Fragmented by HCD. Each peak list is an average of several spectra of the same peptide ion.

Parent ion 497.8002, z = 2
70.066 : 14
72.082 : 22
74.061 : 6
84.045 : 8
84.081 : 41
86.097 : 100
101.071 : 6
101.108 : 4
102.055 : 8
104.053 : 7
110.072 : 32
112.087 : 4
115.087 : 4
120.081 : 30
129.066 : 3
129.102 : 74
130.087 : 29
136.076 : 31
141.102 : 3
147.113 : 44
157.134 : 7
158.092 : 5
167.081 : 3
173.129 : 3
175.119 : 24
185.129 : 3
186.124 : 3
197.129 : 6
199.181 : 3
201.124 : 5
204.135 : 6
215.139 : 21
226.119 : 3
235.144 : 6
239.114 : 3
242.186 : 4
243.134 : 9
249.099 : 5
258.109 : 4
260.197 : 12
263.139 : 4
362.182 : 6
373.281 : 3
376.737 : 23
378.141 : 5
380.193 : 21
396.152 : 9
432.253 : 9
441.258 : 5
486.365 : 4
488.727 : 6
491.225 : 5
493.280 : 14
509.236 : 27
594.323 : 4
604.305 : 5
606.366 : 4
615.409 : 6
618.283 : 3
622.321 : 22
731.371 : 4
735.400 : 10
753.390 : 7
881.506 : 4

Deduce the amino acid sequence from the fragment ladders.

The precursor at m/z 497.8002 with charge 2+ has a neutral mass of 993.586 Da.

From a start of water plus a proton (19.018), the y ions read from the C-terminal end:
y1 147.113: +128.095 = K
y2 260.197: +113.084 = L/I
y3 373.281: +113.084 = L/I
y4 486.365: +113.084 = L/I
y5 615.409: +129.044 = E
y7 881.506: +266.097 = a gap, perhaps E + H
End of the y ladder to MH+: 113.09 = L/I

b series, reading in from the N-terminus, initial value a proton (1.007):
b2 243.134: +242.127 = a gap, perhaps E + L/I, or K + N
b3 380.193: +137.059 = H
b4 509.236: +129.043 = E
b5 622.321: +113.085 = L/I
b6 735.400: +113.079 = L/I
From the last b ion to the whole peptide (MH+ - H2O): 241.18 = a gap, perhaps K + L/I

Given the precursor mass, the b ion at 243.134 and the y ion at 881.506 break bonds that are 129.04 apart: E

The matching peptide is IEHEIIIK; 993.586 Da is its calculated mass. These steps cannot tell L from I.

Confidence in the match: 99%
Peak assignments:
- y1, 147.11
- y2, 260.20
- y3, 373.28
- y4, 486.37
- y5, 615.41
- y6^2, 376.74
- y7, 881.51
- y7^2, 441.26
- b2, 243.13
- b3, 380.19
- b4, 509.24
- b5, 622.32
- b6, 735.40
- y1-H2O, 129.10
- y1-NH3, 130.09
- y2-H2O, 242.19
- y7-H2O^2, 432.25
- b3-H2O, 362.18
- b4-H2O, 491.23
- b5-H2O, 604.31
- a2, 215.14
- a5, 594.32
- int(EHE-H2O), 378.14
- int(EHE), 396.15
- int(HEII), 493.28
- Imm-E-H2O, 84.05
- Imm-K-NH3, 84.08
- Imm-L/I, 86.10
- Imm-K, 101.11
- Imm-E, 102.06
- Imm-H, 110.07